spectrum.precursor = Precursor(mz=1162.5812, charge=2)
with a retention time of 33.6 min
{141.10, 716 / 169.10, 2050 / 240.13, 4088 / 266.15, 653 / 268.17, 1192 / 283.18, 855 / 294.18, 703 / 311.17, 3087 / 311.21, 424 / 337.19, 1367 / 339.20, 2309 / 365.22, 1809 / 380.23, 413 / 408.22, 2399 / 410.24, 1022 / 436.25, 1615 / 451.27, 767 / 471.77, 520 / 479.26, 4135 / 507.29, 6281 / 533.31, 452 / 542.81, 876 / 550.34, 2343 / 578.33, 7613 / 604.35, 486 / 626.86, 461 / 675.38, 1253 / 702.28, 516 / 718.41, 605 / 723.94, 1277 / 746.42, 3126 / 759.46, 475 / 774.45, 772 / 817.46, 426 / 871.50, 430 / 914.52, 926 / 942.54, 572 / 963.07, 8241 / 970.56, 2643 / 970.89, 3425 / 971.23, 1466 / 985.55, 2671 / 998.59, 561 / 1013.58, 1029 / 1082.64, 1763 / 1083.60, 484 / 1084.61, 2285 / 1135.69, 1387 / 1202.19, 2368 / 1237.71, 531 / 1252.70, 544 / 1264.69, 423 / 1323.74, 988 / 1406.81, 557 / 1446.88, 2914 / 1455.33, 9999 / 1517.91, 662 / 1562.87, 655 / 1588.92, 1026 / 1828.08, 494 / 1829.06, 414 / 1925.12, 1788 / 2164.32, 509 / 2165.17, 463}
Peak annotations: 1264.69: y14, 702.28: b6
Ranking:
1) SYHDQASTGITLGGVFSGAGGLTK (confidence 60%)
Measured neutral mass: 2323.148 Da
Probable second peptide in the scan: APAAPAVPPVAAAPAAPAAPPAAAAPTIPLRPAGLGGGIK, 3+, precursor 1163.00. Ions: 169.10: b2, 240.13: b3, 311.17: b4, 408.22: b5, 479.26: b6, 578.33: b7, 675.38: b8, 871.50: b10, 942.54: b11, 1013.58: b12, 1084.61: b13, 1135.69: y12, 1252.70: b15, 1323.74: b16, 1446.88: y15, 1517.91: y16, 1562.87: b19, 1828.08: y20

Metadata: Sample from Akkermansia muciniphila ATCC BAA-835. Experimental condition: strain: MucT (ATCC BAA-835); material: cells; medium: basal medium; treatment: vehicle control; time: 21 h. Proteins were subjected to digestion with trypsin. Mass spectrometer: Orbitrap Exploris 480. Fragmentation method: HCD.